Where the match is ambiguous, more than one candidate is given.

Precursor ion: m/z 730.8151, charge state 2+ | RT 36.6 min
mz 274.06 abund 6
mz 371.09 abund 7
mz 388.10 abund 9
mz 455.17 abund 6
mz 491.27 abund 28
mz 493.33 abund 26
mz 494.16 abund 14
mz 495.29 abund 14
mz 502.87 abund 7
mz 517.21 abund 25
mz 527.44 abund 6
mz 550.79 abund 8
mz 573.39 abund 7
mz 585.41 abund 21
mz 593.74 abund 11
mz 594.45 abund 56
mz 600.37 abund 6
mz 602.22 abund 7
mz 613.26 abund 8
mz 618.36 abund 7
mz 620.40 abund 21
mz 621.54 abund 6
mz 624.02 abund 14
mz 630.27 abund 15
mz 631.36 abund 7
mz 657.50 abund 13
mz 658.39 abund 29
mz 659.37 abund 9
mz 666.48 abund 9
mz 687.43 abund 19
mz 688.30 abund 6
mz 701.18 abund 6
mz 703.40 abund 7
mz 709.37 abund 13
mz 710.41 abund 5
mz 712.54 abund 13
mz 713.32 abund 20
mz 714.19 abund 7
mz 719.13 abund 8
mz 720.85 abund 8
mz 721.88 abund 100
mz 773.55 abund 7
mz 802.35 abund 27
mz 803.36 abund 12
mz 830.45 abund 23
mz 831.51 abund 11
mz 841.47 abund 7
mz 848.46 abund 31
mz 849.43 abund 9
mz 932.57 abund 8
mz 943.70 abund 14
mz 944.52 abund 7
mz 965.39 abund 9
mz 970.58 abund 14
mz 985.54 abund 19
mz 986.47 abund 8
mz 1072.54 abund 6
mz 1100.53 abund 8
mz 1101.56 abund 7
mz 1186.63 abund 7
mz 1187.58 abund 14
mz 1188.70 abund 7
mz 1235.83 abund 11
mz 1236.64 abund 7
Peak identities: 491.27 is y4; 620.40 is y5; 848.46 is y7; 985.54 is y8; 493.33 is y8++; 1100.53 is y9; 550.79 is y9++; 1187.58 is y10; 594.45 is y10++; 687.43 is y11++; 274.06 is b2; 613.26 is b5; 841.47 is b7; 970.58 is b8; 830.45 is y7-H2O; 585.41 is y10-H2O++ or a5; 721.88 is precursor-H2O++; 621.54 is y5 isotope; 831.51 is y7-H2O isotope; 849.43 is y7 isotope; 986.47 is y8 isotope; 1188.70 is y10 isotope
Peptide call: SWSDHDLEMQGR
Reliability: almost certain, 99%
Alternative assignments: -
Bond coverage: 7 of 11; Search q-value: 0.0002

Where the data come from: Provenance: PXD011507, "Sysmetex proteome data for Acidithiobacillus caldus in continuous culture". The sample is from Acidithiobacillus caldus. Sample details: strain: DSM 8584; genome: GCF_000175575.2; setting: axenic continuous culture, 38 °C; medium: Mackintosh basal salt medium with 5 mM potassium tetrathionate, pH 2.0. The protease used was trypsin. The fragmentation method was CID, and the measurements were made on LTQ Orbitrap Elite. Fragment tolerance: 0.5 m/z.